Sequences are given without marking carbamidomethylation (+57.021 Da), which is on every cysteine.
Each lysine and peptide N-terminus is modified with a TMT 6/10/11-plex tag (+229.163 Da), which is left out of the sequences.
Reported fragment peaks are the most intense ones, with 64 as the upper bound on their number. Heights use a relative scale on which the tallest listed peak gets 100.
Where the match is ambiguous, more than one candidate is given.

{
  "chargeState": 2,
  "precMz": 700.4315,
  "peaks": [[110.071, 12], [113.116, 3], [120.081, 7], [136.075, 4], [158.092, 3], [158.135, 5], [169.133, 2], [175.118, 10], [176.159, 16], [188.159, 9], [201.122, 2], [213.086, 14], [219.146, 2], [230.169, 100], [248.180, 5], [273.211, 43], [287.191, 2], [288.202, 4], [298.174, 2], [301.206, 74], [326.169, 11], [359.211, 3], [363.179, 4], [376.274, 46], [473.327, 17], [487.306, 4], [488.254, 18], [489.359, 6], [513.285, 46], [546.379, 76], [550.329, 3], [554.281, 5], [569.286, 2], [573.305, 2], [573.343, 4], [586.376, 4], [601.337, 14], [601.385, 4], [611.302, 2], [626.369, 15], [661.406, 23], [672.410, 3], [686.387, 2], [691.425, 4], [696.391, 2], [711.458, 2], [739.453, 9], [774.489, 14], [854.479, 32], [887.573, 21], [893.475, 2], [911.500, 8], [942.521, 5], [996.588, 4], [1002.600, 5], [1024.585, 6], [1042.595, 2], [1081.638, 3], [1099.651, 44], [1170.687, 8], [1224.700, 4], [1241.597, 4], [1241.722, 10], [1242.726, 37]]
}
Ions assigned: y1 (376.274) | y2 (489.359) | y3 (546.379) | y4 (661.406) | y5 (774.489) | y6 (887.573) | y7 (1002.600) | y8 (1099.651) | y8^2 (550.329) | b1 (301.206) | b3 (513.285) | b4 (626.369) | b5 (739.453) | b6 (854.479) | b7 (911.500) | b8 (1024.585) | y8-H2O (1081.638) | a1 (273.211) | a5 (711.458) | a8 (996.588) | p-H2O^2 (691.425) | PD internal (213.086) | PDI internal (326.169) | PDIID internal (554.281) | PDIIDG internal (611.302) | whole tag (230.169)
Putative peptide: APDIIDGIK
Estimated confidence: 99%
Molecular formula: C58[13C]8H112N12[15N]2O18 | Monoisotopic mass: 1398.8488 Da | Explained intensity: 72% | Bond coverage: 8 of 8 | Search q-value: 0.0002 | Source protein: Paired amphipathic helix protein Sin3a (NEMVEDRAFT_v1g104010, A7S4D8) | Location: 579-587 | Organism: Nematostella vectensis | Precursor neutral mass: 1398.848 Da

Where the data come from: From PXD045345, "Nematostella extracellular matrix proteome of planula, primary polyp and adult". The biological material was derived from Nematostella vectensis. Recorded for this sample: material: decellularized mesoglea (extracellular matrix). Enzyme: trypsin. MS/MS acquired on Q Exactive.